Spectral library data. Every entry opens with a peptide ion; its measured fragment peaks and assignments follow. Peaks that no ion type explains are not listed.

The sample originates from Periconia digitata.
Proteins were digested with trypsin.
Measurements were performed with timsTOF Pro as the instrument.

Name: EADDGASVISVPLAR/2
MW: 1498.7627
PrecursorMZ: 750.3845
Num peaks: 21
413.1290 73 b4-H2O
431.1380 76 b4
456.2870 672 y4
470.1490 146 b5-H2O
488.1570 85 b5
531.1990 107 a6
541.1810 96 b6-H2O
555.3610 97 y5
559.1910 184 b6
628.2070 219 b7-H2O
642.3910 945 y6
646.2310 298 b7
745.2930 314 b8
755.4730 999 y7
840.3700 178 b9-H2O
854.5400 373 y8
858.3790 198 b9
941.5760 813 y9
1026.4680 168 b11-H2O
1044.4821 67 b11
1069.6379 165 y11
Certainty: 99%

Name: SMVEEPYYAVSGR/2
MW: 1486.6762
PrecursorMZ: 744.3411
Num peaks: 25
219.0740 17 b2
318.1430 30 b3
319.1730 13 y3
358.1550 29 internal-VEE
360.1570 13 internal-MVE
418.2390 23 y4
429.1830 15 b4-H2O
447.1860 73 b4
456.7250 45 y8++
489.2000 15 internal-MVEE
489.2750 64 y5
548.2350 30 a5
558.2160 30 b5-H2O
576.2280 125 b5
635.3030 74 y11++
652.3330 80 y6
673.2780 20 b6
815.3990 82 y7
836.3410 22 b7
912.4510 999 y8
1041.4960 246 y9
1070.4530 22 b9
1153.5220 14 y10-NH3
1170.5310 392 y10
1269.6021 75 y11
Certainty: 99%

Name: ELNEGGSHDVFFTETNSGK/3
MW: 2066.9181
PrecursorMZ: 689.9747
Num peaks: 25
215.1350 47 a2
339.1580 187 b3-H2O
388.1790 78 y4-NH3
506.2440 176 y5
507.2370 48 y9-NH3++
593.2610 81 b11++
635.2880 150 y6
736.3420 999 y7
781.8390 52 b14++
782.8560 94 y15-H2O++
865.3930 72 y8-H2O
883.4060 803 y8
913.3940 235 y17++
921.3550 57 b9-H2O
922.3580 57 b9-NH3
939.3810 56 b9
1020.4290 232 b10-H2O
1030.4810 289 y9
1038.4340 119 b10
1168.5060 301 b11-NH3
1468.6510 192 y13
1582.7020 865 y15
1693.7400 194 y16-H2O
1711.7500 442 y16
1808.7419 223 y17-NH3
Certainty: 99%

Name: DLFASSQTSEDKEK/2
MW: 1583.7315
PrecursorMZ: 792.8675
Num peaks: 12
376.1860 16 b3
447.2180 13 b4
605.2780 13 y11++
784.3630 19 precursor-NH3++
836.3960 30 y7
964.4600 16 y8
1051.4871 25 y9
1138.5160 62 y10
1209.5530 47 y11
1356.6210 94 y12
1469.6980 41 y13
1584.7260 999 precursor
Certainty: 99%

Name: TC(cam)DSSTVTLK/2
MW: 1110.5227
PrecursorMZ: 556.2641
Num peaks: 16
260.1980 12 y2
276.0660 10 internal-C(cam)D
377.1060 22 b3
496.7380 17 y9-H2O++
547.2560 47 precursor-H2O++
561.3580 76 y5
648.3850 122 y6
717.4180 14 y7-H2O
723.2940 18 a7
735.4230 259 y7
751.2890 19 b7
832.4330 14 y8-H2O
833.4350 29 y8-NH3
850.4450 999 y8
1010.4820 307 y9
1111.5250 322 precursor
Certainty: 99%

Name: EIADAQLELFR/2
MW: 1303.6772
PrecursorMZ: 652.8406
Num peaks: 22
296.1570 66 b3-H2O
322.1830 44 y2
411.1850 139 b4-H2O
430.2450 53 y7-NH3++
435.2660 164 y3
482.2190 162 b5-H2O
523.2590 32 y9-NH3++
564.3100 319 y4
610.2730 44 b6-H2O
628.2950 88 b6
677.3910 523 y5
741.3600 26 b7
787.4470 37 y6-H2O
788.4150 74 y6-NH3
805.4480 672 y6
852.4190 25 b8-H2O
859.4670 30 y7-NH3
870.4220 27 b8
876.4910 459 y7
991.5140 730 y8
1044.5601 31 y9-H2O
1062.5530 999 y9
Certainty: 99%